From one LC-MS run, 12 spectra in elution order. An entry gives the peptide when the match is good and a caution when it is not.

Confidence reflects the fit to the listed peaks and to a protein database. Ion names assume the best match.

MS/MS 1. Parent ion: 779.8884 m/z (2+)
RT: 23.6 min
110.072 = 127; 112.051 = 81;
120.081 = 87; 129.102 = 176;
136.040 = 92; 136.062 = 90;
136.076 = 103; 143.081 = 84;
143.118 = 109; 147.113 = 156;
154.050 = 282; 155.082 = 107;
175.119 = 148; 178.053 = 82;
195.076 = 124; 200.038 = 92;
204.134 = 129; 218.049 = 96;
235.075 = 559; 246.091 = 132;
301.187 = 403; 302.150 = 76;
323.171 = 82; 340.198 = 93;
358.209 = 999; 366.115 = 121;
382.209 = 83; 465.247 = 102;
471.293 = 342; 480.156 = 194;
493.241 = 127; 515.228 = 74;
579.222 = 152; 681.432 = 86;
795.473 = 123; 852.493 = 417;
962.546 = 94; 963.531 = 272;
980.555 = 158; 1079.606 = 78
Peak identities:
| m/z | ion |
|---|---|
| 147.113 | y1 |
| 204.134 | y2 |
| 301.187 | y3 |
| 358.209 | y4 |
| 471.293 | y5 |
| 681.432 | y7 |
| 795.473 | y9 |
| 852.493 | y10 |
| 980.555 | y11 |
| 235.075 | b2 |
| 366.115 | b3 |
| 480.156 | b4 |
| 579.222 | b5 |
| 129.102 | y1-18 |
| 340.198 | y4-18 |
| 963.531 | y11-17 |
| 515.228 | b5-64 |
| 155.082 | int(GP) |
| 246.091 | int(MN) |
ID: SM(+15.99)MNVQGGGPIIGPGK
Conf.: 0.98
Formula: C65H111N19O21S2
Precursor mass error: -1.3 ppm
Observed mass: 1557.762 Da
Order not shown by the fragments: S1-M2, P10-I11

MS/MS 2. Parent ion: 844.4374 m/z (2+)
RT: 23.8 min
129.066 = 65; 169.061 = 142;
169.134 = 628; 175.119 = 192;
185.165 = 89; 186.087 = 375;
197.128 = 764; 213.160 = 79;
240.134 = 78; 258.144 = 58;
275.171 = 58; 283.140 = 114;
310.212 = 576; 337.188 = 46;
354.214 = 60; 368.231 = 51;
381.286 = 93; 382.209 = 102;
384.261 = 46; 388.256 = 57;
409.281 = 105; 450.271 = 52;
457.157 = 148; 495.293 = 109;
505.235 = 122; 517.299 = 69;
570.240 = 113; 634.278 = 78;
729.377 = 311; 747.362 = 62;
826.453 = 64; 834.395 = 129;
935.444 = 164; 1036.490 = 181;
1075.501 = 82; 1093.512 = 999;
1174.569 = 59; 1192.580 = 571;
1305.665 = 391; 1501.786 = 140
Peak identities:
| m/z | ion |
|---|---|
| 175.119 | y1 |
| 505.235 | y4 |
| 634.278 | y5 |
| 747.362 | y6 |
| 834.395 | y7 |
| 935.444 | y8 |
| 1036.490 | y9 |
| 1093.512 | y10 |
| 1192.580 | y11 |
| 1305.665 | y12 |
| 1501.786 | y14 |
| 186.087 | b2 |
| 283.140 | b3 |
| 382.209 | b4 |
| 495.293 | b5 |
| 1075.501 | y10-18 |
| 1174.569 | y11-18 |
| 169.061 | b2-17 |
| 354.214 | a4 |
| 169.134 | int(PV-28) |
| 185.165 | int(VL-28) |
| 197.128 | int(PV) |
| 213.160 | int(VL) |
| 240.134 | int(VGT-18) |
| 258.144 | int(VGT) |
| 310.212 | int(PVL) |
| 409.281 | int(PVLV) |
ID: GQPVLVGTTSIENSER as its M+1 isotope
Conf.: 0.99
Formula: C70H119N21O27
Observed mass: 1686.860 Da (M+1 peak)
Order not shown by the fragments: G1-Q2, N13-E15

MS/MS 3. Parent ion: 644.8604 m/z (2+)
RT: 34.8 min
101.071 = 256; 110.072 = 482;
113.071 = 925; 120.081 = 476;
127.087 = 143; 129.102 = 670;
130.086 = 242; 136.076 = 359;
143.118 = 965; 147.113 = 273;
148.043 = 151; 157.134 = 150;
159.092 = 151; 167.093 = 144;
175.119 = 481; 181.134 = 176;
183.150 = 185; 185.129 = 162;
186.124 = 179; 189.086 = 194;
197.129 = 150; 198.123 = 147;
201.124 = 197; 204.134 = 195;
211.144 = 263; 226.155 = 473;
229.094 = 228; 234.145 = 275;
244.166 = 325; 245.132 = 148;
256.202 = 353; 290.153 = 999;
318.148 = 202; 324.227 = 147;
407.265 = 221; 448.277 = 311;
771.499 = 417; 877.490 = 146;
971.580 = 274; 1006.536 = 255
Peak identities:
| m/z | ion |
|---|---|
| 147.113 | y1 |
| 234.145 | y2 |
| 448.277 | y4 |
| 771.499 | y7 |
| 971.580 | y9 |
| 318.148 | b2 |
| 129.102 | y1-18 |
| 130.086 | y1-17 |
| 290.153 | a2 |
| 324.227 | int(PLI) |
ID: (+57.02)-M(+15.99)IAEPLITLSK
Conf.: 0.55
Observed mass: 1287.706 Da

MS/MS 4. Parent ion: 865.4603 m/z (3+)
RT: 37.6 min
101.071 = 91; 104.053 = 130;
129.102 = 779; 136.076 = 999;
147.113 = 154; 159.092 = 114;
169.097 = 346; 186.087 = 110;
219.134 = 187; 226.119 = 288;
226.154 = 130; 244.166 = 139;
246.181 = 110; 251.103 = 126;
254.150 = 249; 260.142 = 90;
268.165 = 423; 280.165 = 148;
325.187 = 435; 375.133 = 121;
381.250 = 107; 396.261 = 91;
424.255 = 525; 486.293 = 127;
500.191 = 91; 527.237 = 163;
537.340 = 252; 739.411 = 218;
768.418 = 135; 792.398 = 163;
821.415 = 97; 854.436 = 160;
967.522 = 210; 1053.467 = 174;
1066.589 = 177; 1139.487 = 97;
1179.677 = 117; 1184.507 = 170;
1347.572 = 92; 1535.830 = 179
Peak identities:
| m/z | ion |
|---|---|
| 147.113 | y1 |
| 246.181 | y2 |
| 739.411 | y6 |
| 854.436 | y7 |
| 967.522 | y8 |
| 1066.589 | y9 |
| 1179.677 | y10 |
| 1535.830 | y13 |
| 768.418 | y13(2+) |
| 254.150 | b2 |
| 325.187 | b3 |
| 424.255 | b4 |
| 537.340 | b5 |
| 129.102 | a1 |
| 226.154 | a2 |
| 396.261 | a4 |
| 169.097 | int(PA) |
| 226.119 | int(PQ) |
| 268.165 | int(PAV) |
| 381.250 | int(PAVI) |
| 101.071 | imm. Q |
| 104.053 | imm. M |
| 136.076 | imm. Y |
ID: (+57.02)-VPAVIYGGSASPQMLVLDHNEIVK
Conf.: 0.75
Observed mass: 2593.359 Da

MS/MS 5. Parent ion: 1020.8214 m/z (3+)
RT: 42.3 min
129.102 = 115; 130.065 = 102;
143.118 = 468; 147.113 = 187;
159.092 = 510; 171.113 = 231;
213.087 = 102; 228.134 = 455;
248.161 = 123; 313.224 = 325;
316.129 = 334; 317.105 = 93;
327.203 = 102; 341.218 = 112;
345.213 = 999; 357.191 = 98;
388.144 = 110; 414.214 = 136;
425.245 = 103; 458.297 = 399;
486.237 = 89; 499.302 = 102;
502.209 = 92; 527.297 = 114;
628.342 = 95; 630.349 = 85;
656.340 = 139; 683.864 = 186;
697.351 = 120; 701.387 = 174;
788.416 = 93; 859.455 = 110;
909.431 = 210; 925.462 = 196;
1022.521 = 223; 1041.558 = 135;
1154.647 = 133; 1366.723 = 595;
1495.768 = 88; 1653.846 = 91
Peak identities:
| m/z | ion |
|---|---|
| 147.113 | y1 |
| 248.161 | y2 |
| 345.213 | y3 |
| 458.297 | y4 |
| 630.349 | y6 |
| 701.387 | y7 |
| 788.416 | y8 |
| 859.455 | y9 |
| 171.113 | b2 |
| 228.134 | b3 |
| 341.218 | b4 |
| 527.297 | b5 |
| 656.340 | b6 |
| 129.102 | y1-18 |
| 327.203 | y3-18 |
| 1041.558 | y11-64 |
| 1154.647 | y12-64 |
| 1366.723 | y14-64 |
| 1495.768 | y15-64 |
| 143.118 | a2 |
| 313.224 | a4 |
| 499.302 | a5 |
| 628.342 | a6 |
| 213.087 | int(PD) |
| 316.129 | int(WE) |
| 357.191 | int(GIW) |
| 388.144 | int(ASND) |
| 486.237 | int(GIWE) |
| 502.209 | int(WEW) |
| 159.092 | imm. W |
ID: GIGIWEWASNDDGVEPDLVM(+15.99)ASAGDIPTK as its M+1 isotope
Conf.: 0.85
Formula: C134H203N33O47S
Observed mass: 3059.442 Da (M+1 peak)
Order not shown by the fragments: G1-I2, W7-M20, G24-D25

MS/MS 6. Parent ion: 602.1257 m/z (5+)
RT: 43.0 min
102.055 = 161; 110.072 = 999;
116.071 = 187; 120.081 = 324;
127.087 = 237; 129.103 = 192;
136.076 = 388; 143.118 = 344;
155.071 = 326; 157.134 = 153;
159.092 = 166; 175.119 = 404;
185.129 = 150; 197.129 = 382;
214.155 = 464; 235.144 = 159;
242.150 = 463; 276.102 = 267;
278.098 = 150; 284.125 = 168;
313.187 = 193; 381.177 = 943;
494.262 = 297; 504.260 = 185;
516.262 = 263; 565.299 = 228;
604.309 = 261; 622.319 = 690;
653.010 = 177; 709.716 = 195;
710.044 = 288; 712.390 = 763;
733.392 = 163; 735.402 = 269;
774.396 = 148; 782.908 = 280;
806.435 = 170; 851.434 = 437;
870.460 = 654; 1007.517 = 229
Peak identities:
| m/z | ion |
|---|---|
| 175.119 | y1 |
| 516.262 | y4 |
| 712.390 | y6 |
| 870.460 | y8 |
| 1007.517 | y9 |
| 504.260 | y9(2+) |
| 782.908 | y15(2+) |
| 851.434 | y16(2+) |
| 653.010 | y19(3+) |
| 709.716 | y21(3+) |
| 733.392 | y22(3+) |
| 242.150 | b2 |
| 622.319 | b6 |
| 735.402 | b7 |
| 806.435 | b8 |
| 774.396 | y15-17(2+) |
| 604.309 | b6-18 |
| 214.155 | a2 |
| 157.134 | int(LA-28) |
| 185.129 | int(LA) |
| 197.129 | int(PV) |
| 284.125 | int(PGE) |
| 313.187 | int(LAAG) |
| 381.177 | int(PPGE) |
| 494.262 | int(PPGEL) |
| 565.299 | int(PPGELA) |
| 102.055 | imm. E |
| 110.072 | imm. H |
| 120.081 | imm. F |
| 710.044 | y21(3+) M+1 |
ID: QLPPGELAAGLAALHSALNATHGTPVFGHR as its M+3 isotope
Conf.: 0.90
Formula: C134H211N41O38
Observed mass: 3005.592 Da (M+3 peak)
Order not shown by the fragments: Q1-L2, P3-E6, G10-L11, A12-L14, S16-T21, G23-T24, P25-V26, F27-H29

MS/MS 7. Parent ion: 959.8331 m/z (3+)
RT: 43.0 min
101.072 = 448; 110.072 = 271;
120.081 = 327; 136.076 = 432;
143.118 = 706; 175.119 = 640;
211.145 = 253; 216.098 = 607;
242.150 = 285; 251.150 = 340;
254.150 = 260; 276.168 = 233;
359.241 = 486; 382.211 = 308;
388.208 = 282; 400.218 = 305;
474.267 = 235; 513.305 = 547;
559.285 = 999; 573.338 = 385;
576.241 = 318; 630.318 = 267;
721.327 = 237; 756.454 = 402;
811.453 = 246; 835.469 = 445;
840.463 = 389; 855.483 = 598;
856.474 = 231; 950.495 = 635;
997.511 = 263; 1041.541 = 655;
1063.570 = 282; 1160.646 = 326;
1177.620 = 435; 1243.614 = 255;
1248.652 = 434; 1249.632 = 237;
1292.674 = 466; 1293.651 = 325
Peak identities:
| m/z | ion |
|---|---|
| 175.119 | y1 |
| 359.241 | y3 |
| 474.267 | y4 |
| 573.338 | y5 |
| 835.469 | y7 |
| 950.495 | y8 |
| 1063.570 | y9 |
| 1177.620 | y10 |
| 1248.652 | y11 |
| 251.150 | b2 |
| 388.208 | b3 |
| 756.454 | b7 |
| 242.150 | int(AVA) |
| 101.072 | imm. Q |
| 110.072 | imm. H |
| 136.076 | imm. Y |
ID: LHHLALAVADGETGNQANIDYVVDAIR as its M+2 isotope
Conf.: 0.90
Formula: C125H199N37O41
Observed mass: 2876.477 Da (M+2 peak)
Order not shown by the fragments: L1-H2, L4-A7, V8-Q16, Y21-V22, A25-I26

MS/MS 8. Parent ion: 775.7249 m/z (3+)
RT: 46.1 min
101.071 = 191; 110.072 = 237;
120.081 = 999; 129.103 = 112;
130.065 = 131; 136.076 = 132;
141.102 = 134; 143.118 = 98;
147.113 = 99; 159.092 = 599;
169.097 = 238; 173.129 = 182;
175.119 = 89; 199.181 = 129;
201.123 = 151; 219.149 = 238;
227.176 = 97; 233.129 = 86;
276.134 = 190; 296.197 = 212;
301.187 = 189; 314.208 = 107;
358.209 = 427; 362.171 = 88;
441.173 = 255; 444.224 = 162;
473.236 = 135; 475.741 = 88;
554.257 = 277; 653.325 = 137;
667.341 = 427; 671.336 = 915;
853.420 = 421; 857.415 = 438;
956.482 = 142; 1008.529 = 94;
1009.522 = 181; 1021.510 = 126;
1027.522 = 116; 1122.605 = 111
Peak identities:
| m/z | ion |
|---|---|
| 147.113 | y1 |
| 301.187 | y3 |
| 358.209 | y4 |
| 473.236 | y5 |
| 671.336 | y7 |
| 857.415 | y8 |
| 956.482 | y9 |
| 1027.522 | y10 |
| 441.173 | b4 |
| 554.257 | b5 |
| 667.341 | b6 |
| 853.420 | b7 |
| 475.741 | b8(2+) |
| 1021.510 | b9 |
| 129.103 | y1-18 |
| 653.325 | y7-18 |
| 141.102 | int(PA-28) |
| 169.097 | int(PA) |
| 199.181 | int(IL-28) |
| 227.176 | int(IL) |
| 276.134 | int(FQ) |
| 444.224 | int(PAFQ) |
| 101.071 | imm. Q |
| 110.072 | imm. H |
| 120.081 | imm. F |
| 159.092 | imm. W |
ID: STHDILWPAFQAVWPTN(+0.98)GPGK as its M+2 isotope
Conf.: 0.90
Formula: C109H155N27O30
Observed mass: 2324.153 Da (M+2 peak)
Order not shown by the fragments: S1-D4, F10-Q11, P15-T16, P19-G20

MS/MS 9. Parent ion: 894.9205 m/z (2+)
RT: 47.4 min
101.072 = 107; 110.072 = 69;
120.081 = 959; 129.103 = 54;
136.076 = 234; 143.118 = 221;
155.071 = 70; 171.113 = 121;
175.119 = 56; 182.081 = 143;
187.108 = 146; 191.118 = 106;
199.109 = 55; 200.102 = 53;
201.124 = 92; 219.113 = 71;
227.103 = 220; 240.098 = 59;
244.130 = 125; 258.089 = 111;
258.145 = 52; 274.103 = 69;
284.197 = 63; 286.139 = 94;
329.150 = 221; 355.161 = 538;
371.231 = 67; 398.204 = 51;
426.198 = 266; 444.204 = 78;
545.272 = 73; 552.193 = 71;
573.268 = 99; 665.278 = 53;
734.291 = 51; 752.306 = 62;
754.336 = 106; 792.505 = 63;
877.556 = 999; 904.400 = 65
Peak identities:
| m/z | ion |
|---|---|
| 182.081 | y1 |
| 329.150 | y2 |
| 754.336 | y6 |
| 171.113 | b2 |
| 284.197 | b3 |
| 371.231 | b4 |
| 904.400 | b9-18 |
| 143.118 | a2 |
| 258.145 | int(ISG) |
| 274.103 | int(SGE) |
| 355.161 | int(PEQ) |
| 426.198 | int(PEQA) |
| 573.268 | int(PEQAF) |
| 101.072 | imm. Q |
| 120.081 | imm. F |
| 136.076 | imm. Y |
ID: GIISGEYDSLPEQAFY
Conf.: 0.85
Formula: C82H117N17O28
Precursor mass error: +0.6 ppm
Observed mass: 1787.826 Da
Order not shown by the fragments: G1-I2, G5-L10, P11-A14

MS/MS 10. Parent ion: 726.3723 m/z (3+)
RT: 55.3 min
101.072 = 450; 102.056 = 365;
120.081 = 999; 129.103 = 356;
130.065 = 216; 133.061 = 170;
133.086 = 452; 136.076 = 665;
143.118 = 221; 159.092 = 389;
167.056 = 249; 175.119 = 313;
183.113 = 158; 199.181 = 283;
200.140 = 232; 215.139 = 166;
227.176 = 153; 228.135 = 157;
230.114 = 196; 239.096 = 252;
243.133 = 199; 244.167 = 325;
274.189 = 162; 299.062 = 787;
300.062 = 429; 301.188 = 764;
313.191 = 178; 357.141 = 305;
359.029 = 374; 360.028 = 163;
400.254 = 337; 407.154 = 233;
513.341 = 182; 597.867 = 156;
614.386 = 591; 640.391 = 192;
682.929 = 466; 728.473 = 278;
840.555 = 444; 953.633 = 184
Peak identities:
| m/z | ion |
|---|---|
| 244.167 | y2 |
| 301.188 | y3 |
| 400.254 | y4 |
| 513.341 | y5 |
| 614.386 | y6 |
| 840.555 | y8 |
| 953.633 | y9 |
| 407.154 | b3 |
| 129.103 | y1-18 |
| 357.141 | int(PSGD) |
| 101.072 | imm. Q |
| 102.056 | imm. E |
| 136.076 | imm. Y |
| 159.092 | imm. W |
ID: YDQPSGDWGSELILTLVGPK as its M+2 isotope
Conf.: 0.90
Formula: C99H151N23O32
Observed mass: 2176.095 Da (M+2 peak)
Order not shown by the fragments: Y1-Q3, P4-E11, P19-K20

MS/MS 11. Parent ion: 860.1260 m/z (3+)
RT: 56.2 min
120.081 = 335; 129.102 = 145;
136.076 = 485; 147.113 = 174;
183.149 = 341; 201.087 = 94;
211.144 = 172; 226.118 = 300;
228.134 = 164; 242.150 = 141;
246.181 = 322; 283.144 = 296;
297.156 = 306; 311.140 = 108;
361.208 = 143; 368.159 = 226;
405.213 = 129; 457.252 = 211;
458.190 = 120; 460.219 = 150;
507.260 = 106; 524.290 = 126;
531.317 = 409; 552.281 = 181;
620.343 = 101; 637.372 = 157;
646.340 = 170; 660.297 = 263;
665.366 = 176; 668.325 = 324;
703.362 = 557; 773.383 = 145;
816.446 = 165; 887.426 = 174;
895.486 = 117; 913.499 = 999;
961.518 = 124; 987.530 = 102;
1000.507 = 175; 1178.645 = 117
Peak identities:
| m/z | ion |
|---|---|
| 147.113 | y1 |
| 246.181 | y2 |
| 361.208 | y3 |
| 531.317 | y5 |
| 646.340 | y6 |
| 703.362 | y7 |
| 816.446 | y8 |
| 913.499 | y9 |
| 457.252 | y9(2+) |
| 311.140 | b2 |
| 368.159 | b3 |
| 552.281 | b5 |
| 665.366 | b6 |
| 961.518 | b9 |
| 129.102 | y1-18 |
| 895.486 | y9-18 |
| 283.144 | a2 |
| 524.290 | a5 |
| 637.372 | a6 |
| 183.149 | int(LP-28) |
| 201.087 | int(AE) |
| 211.144 | int(LP) |
| 226.118 | int(PQ) |
| 228.134 | int(LN) |
| 242.150 | int(GLA) |
| 297.156 | int(PQA) |
| 405.213 | int(YGLA) |
| 460.219 | int(PQAY) |
| 660.297 | int(PQAYAE) |
| 120.081 | imm. F |
| 136.076 | imm. Y |
ID: FYGLALPQAYAELNLPIGN(+0.98)GIDVK as its M+1 isotope
Conf.: 0.90
Formula: C121H185N27O35
Observed mass: 2577.356 Da (M+1 peak)
Order not shown by the fragments: F1-Y2, L4-A5, P7-A9, Y10-L15, G20-I21

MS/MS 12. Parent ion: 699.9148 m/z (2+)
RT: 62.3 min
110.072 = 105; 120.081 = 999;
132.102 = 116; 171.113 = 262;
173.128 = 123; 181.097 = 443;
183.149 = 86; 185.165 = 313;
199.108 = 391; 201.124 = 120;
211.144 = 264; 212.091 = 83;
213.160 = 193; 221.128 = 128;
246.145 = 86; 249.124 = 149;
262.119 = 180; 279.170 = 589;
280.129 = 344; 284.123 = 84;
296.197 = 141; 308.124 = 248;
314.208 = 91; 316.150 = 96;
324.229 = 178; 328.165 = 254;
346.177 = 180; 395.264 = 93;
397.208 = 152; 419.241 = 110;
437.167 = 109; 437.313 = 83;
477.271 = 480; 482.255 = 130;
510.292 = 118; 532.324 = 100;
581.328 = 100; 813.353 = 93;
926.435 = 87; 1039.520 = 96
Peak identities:
| m/z | ion |
|---|---|
| 132.102 | y1 |
| 279.170 | y2 |
| 477.271 | y4 |
| 213.160 | b2 |
| 314.208 | b3 |
| 296.197 | b3-18 |
| 395.264 | b4-18 |
| 510.292 | b5-18 |
| 581.328 | b6-18 |
| 185.165 | a2 |
| 171.113 | int(PT-28) |
| 173.128 | int(VT-28) |
| 181.097 | int(PT-18) |
| 183.149 | int(PL-28) |
| 199.108 | int(PT) |
| 201.124 | int(VT) |
| 211.144 | int(PL) |
| 221.128 | int(TF-28) |
| 249.124 | int(TF) |
| 284.123 | int(DAP) |
| 316.150 | int(TVD) |
| 324.229 | int(PLI) |
| 328.165 | int(PTF-18) |
| 346.177 | int(PTF) |
| 397.208 | int(DAPL) |
| 120.081 | imm. F |
ID: LVTVDAPLIPTFI
Conf.: 0.90
Formula: C68H111N13O18
Precursor mass error: -1.4 ppm
Observed mass: 1397.815 Da
Order not shown by the fragments: L1-V2, V4-I9, P10-T11

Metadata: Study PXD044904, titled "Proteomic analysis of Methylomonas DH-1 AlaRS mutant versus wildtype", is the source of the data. Sample origin: Methylomonas sp. Peptides were produced with trypsin as the protease. Mass spectrometer Q Exactive Plus, fragmentation HCD.